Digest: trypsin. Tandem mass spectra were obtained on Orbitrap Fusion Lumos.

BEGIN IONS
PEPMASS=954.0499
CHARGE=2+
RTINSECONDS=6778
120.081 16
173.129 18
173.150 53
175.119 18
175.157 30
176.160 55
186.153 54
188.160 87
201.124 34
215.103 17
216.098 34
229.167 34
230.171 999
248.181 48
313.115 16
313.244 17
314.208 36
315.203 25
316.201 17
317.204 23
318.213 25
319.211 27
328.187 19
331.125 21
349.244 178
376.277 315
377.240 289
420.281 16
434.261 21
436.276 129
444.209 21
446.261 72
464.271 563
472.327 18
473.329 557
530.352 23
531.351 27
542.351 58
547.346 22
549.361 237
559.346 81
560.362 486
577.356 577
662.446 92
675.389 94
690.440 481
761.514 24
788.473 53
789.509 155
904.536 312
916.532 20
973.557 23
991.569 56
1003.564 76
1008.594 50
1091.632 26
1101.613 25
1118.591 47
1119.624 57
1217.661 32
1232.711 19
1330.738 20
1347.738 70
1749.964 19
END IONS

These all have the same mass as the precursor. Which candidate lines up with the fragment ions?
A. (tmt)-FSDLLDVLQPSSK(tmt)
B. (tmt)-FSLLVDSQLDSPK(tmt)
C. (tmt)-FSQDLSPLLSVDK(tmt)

Answer B: (tmt)-FSLLVDSQLDSPK(tmt). Matched b and y fragment ions: 3 for A, 20 for B and 3 for C.

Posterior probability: 99%
Peak identities:
immonium F	120.081
int(SL-CO)	173.129
int(SL)	201.124
int(VD)	215.103
int(SQ)	216.098
intact tag	230.171
int(DSQ-H2O)	313.115
int(SLL)	314.208
int(LVD)	328.187
int(DSQ)	331.125
a1	349.244
y1	376.277
b1	377.240
a2	436.276
int(DSQL)	444.209
b2-H2O	446.261
b2	464.271
y2	473.329
y3-H2O	542.351
a3	549.361
b3-H2O	559.346
y3	560.362
b3	577.356
a4	662.446
y4	675.389
b4	690.440
a5	761.514
y5	788.473
b5	789.509
b6	904.536
y6	916.532
b7-H2O	973.557
b7	991.569
y7	1003.564
a8	1091.632
b8-H2O	1101.613
y8	1118.591
b8	1119.624
y9	1217.661
b9	1232.711
y10	1330.738
b10	1347.738